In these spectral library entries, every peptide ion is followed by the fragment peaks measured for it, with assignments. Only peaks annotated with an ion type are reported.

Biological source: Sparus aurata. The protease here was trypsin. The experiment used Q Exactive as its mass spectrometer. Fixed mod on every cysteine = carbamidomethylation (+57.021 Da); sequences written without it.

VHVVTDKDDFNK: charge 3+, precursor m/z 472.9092
110.072 52 H immonium
120.081 20 F immonium
129.102 75 y1-H2O
130.086 18 y1-NH3
147.113 20 y1
171.149 27 internal VV-CO
199.144 10 internal VV
201.123 4 internal VT
209.140 41 a2
237.134 100 b2
244.129 13 y2-NH3
261.156 12 y2
318.192 7 b3-H2O
336.203 37 b3
383.689 5 y6++
408.224 14 y3
435.271 7 b4
439.886 17 y11+++
491.727 9 y8++
523.251 14 y4
541.261 11 y9++
590.795 7 y10++
591.297 8 y10++ iso1
621.249 5 y5-NH3
638.277 28 y5
659.323 4 y11++
766.372 9 y6
881.400 7 y7
965.424 5 y8-NH3
982.446 19 y8
1081.516 5 y9
Assignment confidence: high

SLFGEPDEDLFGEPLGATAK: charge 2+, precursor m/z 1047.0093
147.113 16 y1
173.128 30 a2
183.113 12 b2-H2O
185.092 9 internal PD-CO
187.071 10 internal GE
201.123 17 b2
205.097 23 internal FG
213.087 17 internal PD
319.198 16 y3
334.139 16 internal FGE
342.129 13 internal EPD
405.212 17 b4
447.256 22 y5
457.156 41 internal PDED
506.260 16 a5
534.255 9 b5
570.241 12 internal PDEDL
639.383 14 y7-H2O
657.392 100 y7
717.304 8 internal PDEDLF
780.384 19 y15++
843.456 50 y9
990.528 36 y10
1103.606 28 y11
1218.634 18 y12
1347.686 13 y13
1559.754 85 y15
Assignment confidence: high

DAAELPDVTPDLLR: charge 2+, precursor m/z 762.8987
175.119 13 y1
187.072 21 b2
201.087 27 internal AE
258.109 36 b3
387.151 19 b4
401.288 10 y3
813.482 15 y7
1025.562 100 y9
Assignment confidence: high